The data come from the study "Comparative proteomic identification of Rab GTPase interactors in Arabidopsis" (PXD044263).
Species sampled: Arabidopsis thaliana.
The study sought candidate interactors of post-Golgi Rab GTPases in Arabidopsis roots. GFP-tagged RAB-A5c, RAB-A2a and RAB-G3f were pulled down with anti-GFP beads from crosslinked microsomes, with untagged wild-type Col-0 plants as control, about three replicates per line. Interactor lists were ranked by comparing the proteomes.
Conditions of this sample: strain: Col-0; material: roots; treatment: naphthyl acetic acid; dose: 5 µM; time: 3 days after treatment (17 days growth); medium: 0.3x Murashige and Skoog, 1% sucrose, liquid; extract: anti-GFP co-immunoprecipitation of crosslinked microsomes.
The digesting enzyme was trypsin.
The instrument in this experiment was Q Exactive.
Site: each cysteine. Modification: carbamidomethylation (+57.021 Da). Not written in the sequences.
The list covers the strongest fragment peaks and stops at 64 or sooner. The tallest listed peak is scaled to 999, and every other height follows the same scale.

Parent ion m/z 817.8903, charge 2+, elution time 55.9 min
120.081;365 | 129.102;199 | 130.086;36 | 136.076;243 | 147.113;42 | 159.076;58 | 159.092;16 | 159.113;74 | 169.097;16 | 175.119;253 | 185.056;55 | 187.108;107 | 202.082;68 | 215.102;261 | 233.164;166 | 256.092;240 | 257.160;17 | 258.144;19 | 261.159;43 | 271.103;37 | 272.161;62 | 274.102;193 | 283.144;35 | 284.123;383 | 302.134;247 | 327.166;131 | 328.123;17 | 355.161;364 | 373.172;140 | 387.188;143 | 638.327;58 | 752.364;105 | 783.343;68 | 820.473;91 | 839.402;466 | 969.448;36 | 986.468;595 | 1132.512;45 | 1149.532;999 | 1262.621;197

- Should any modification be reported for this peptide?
  None to report.

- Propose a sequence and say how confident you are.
  VDSAIYFSNSNYVR
Confidence in the match: 0.99

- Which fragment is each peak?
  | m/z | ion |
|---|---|
| 120.081 | immonium F |
| 136.076 | immonium Y |
| 159.076 | internal SA |
| 175.119 | y1 |
| 187.108 | a2 |
| 202.082 | internal SN |
| 215.102 | b2 |
| 256.092 | internal DSA-H2O |
| 257.160 | y2-NH3 |
| 272.161 | internal SAI |
| 274.102 | internal DSA |
| 284.123 | b3-H2O |
| 302.134 | b3 |
| 355.161 | b4-H2O |
| 373.172 | b4 |
| 387.188 | internal DSAI |
| 638.327 | y5 |
| 752.364 | y6 |
| 839.402 | y7 |
| 969.448 | y8-NH3 |
| 986.468 | y8 |
| 1132.512 | y9-NH3 |
| 1149.532 | y9 |
| 1262.621 | y10 |